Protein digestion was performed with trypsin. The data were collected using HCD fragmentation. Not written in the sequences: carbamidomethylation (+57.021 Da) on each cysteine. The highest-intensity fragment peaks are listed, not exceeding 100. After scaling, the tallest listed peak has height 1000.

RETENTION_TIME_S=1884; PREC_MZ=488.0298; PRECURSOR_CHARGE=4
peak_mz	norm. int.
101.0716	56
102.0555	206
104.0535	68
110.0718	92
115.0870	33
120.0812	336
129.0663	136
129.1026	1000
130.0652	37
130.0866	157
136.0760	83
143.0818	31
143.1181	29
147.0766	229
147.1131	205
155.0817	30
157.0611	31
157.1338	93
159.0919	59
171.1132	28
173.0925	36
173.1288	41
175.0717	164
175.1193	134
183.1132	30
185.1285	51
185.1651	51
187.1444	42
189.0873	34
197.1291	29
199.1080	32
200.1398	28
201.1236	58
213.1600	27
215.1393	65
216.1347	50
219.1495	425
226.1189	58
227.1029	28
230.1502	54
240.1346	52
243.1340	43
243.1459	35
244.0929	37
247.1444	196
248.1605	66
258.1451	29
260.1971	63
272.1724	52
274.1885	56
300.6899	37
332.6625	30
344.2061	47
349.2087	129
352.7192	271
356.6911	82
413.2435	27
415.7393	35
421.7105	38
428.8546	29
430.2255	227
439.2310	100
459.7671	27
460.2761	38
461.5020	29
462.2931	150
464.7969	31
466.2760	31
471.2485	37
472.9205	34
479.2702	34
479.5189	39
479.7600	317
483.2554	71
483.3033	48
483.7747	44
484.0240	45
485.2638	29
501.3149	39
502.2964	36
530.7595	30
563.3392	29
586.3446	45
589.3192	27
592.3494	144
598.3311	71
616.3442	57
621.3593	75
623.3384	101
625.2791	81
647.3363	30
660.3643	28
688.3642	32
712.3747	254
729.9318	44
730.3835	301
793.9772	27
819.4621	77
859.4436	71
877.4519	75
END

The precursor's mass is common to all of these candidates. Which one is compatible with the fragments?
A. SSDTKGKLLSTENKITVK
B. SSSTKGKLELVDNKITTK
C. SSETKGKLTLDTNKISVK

B = SSSTKGKLELVDNKITTK. Matched b and y ions per candidate: 4 for A, 14 for B and 6 for C.

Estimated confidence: firm
Peak annotations: 102.0555 is imm(E), 129.1026 is y1-H2O, 130.0866 is y1-NH3, 147.0766 is a2, 147.1131 is y1, 157.0611 is b2-H2O, 175.0717 is b2, 230.1502 is y2-H2O, 244.0929 is b3-H2O, 248.1605 is y2, 344.2061 is y6-NH3++, 349.2087 is y3, 352.7192 is y6++, 459.7671 is y8++, 462.2931 is y4, 483.7747 is prec-NH3++++, 484.0240 is prec-NH3++++ iso1, 563.3392 is y15+++, 592.3494 is y16+++, 621.3593 is y17+++, 623.3384 is b12++, 729.9318 is y13++, 793.9772 is y14++, 819.4621 is y7